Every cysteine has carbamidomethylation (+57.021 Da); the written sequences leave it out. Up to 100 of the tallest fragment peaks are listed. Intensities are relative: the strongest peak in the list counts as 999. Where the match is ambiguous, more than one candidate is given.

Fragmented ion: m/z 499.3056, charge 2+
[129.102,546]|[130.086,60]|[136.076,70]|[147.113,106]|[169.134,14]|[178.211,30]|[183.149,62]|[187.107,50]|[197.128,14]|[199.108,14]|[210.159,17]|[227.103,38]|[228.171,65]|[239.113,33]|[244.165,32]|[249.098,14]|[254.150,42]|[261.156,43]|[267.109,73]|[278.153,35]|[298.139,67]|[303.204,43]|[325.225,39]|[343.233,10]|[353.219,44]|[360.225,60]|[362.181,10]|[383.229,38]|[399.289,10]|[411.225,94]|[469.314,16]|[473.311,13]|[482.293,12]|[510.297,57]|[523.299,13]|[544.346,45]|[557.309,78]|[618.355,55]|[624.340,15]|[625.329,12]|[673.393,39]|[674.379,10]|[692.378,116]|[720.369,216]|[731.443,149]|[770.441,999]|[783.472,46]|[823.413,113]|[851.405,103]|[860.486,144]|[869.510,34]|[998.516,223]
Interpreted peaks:
129.102  y1-H2O+
130.086  y1-NH3+
147.113  y1+
210.159  b2-H2O+
228.171  b2+
254.150  b5-H2O++
261.156  y2+
298.139  int PEA
325.225  b3+
360.225  y3+
411.225  int PEAI
473.311  y4+
510.297  int PEAIV
544.346  y5+
624.340  int PEAIVN
673.393  y6+
770.441  y7+
869.510  y8+
Proposed sequence: KVPEAIVNK, 0.99
Calculated mass: 996.5968 Da; Intensity explained: 55%; Protein match: Kinesin-like protein KIF20B isoform X1 (LOC113499871, A0A7E5W7P1); Measured neutral mass: 996.597 Da; Order taken from the database: none

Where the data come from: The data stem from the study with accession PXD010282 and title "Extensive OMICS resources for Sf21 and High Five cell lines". The study covers Spodoptera frugiperda and Trichoplusia ni. For digestion, trypsin was used. Fragment m/z values are singly charged equivalents where a charge could be assigned, and as recorded otherwise.